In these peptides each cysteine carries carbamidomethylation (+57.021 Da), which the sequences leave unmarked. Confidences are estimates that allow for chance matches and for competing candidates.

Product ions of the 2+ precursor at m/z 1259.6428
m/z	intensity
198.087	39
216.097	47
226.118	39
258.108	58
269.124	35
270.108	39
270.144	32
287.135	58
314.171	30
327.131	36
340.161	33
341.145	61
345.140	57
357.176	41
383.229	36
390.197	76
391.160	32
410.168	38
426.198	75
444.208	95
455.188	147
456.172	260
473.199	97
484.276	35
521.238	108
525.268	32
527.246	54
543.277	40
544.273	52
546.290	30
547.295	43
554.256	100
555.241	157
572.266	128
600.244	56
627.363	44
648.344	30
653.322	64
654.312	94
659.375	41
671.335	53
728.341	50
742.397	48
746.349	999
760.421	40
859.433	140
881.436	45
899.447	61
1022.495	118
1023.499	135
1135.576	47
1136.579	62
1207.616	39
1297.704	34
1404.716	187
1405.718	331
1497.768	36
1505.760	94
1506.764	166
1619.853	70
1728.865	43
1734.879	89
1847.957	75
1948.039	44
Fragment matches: no ion series assigned
Proposed peptide: unassigned
Precursor neutral mass: 2517.271 Da

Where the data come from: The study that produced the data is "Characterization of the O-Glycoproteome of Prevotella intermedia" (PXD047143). Sample species: Prevotella intermedia ATCC 25611 = DSM 20706. Experimental condition: strain: ATCC 25611. Protein cleavage by trypsin. What were the spectra measured on? Orbitrap Fusion Lumos.